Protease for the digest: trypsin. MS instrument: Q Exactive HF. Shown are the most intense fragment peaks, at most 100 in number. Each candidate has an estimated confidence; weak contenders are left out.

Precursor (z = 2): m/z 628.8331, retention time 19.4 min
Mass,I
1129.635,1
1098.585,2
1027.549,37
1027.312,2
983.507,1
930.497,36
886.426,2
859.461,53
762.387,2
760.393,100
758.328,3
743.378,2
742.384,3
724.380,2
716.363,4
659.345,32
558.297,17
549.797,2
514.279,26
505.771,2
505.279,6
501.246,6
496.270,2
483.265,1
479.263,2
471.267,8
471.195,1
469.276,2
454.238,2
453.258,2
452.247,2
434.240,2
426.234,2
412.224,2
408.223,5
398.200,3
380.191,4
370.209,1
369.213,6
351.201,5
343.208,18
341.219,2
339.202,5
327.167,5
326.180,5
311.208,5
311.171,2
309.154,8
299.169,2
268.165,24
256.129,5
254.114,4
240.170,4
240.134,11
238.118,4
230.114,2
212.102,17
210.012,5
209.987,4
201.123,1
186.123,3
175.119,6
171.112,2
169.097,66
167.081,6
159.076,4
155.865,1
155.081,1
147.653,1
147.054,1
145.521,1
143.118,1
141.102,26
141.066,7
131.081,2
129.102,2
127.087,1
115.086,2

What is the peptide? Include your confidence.
ASAPAVTTSQPAR
Assignment confidence: 99%

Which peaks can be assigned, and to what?
y1+ +R: 175.119
y3+ +PA: 343.208
y4+ +Q: 471.267
y5+ +S: 558.297
y6+ +T: 659.345
y7+ +T: 760.393
y8+ +V: 859.461
y9+ +A: 930.497
y10+ +P: 1027.549
y10++: 514.279
y11+ +A: 1098.585
y11++: 549.797
b2+ +AS: 159.076
b3+ +A: 230.114
b4+ +P: 327.167
b5+ +A: 398.200
y3-NH3+: 326.180
y4-H2O+: 453.258
y4-NH3+: 454.238
y7-H2O+: 742.384
y10-H2O++: 505.279
b2-H2O+: 141.066
b3-H2O+: 212.102
b4-H2O+: 309.154
b5-H2O+: 380.191
b6-H2O+: 479.263
a2+: 131.081
a4+: 299.169
a5+: 370.209
internal-AP-CO: 141.102
internal-AV-CO: 143.118
internal-AP: 169.097
internal-AV: 171.112
internal-VT: 201.123
internal-SAP-H2O: 238.118
internal-APA: 240.134
internal-SAP: 256.129
internal-PAV: 268.165
internal-APAV: 339.202
internal-PAVT: 369.213

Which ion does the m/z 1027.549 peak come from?
m/z 1027.549 is y10+: the last 10 residues (PAVTTSQPAR), charge 1+.

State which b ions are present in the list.
b2, b3, b4 and b5.